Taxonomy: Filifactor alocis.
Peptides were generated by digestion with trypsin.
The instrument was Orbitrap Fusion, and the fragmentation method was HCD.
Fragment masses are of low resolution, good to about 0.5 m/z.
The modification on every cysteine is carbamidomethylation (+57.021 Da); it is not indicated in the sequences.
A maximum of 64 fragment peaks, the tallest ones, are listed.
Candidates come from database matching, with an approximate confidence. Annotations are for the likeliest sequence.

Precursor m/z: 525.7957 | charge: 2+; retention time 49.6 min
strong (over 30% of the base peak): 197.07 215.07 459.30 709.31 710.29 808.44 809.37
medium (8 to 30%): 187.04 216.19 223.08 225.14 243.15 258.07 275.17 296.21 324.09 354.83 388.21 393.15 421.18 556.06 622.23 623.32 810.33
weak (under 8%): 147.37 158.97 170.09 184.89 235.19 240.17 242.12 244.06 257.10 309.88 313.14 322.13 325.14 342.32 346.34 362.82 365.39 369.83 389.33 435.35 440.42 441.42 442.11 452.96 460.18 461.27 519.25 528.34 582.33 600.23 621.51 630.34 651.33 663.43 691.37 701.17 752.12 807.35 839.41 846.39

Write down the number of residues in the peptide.
Peptide length = 9 residues.

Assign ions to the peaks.
275.17 -> y2+, 388.21 -> y3+, 459.30 -> y4+, 622.23 -> y5+, 709.31 -> y6+, 808.44 -> y7+, 243.15 -> b2+, 342.32 -> b3+, 663.43 -> b6+, 257.10 -> y2-H2O+, 258.07 -> y2-NH3+, 691.37 -> y6-H2O+, 225.14 -> b2-H2O+, 324.09 -> b3-H2O+, 215.07 -> a2+, 389.33 -> y3+ 13C, 460.18 -> y4+ 13C, 623.32 -> y5+ 13C, 710.29 -> y6+ 13C, 809.37 -> y7+ 13C

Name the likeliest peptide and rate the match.
EIVSYAIQK
How sure: almost certain, 99%

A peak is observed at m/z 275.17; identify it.
The peak at m/z 275.17 belongs to y2+, i.e. the last 2 residues (QK), charge 1+.

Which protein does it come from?
Ribonuclease Y (rny, D6GSE5), residues 201 to 209.

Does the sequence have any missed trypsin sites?
No site was missed.

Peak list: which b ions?
b2, b3 and b6.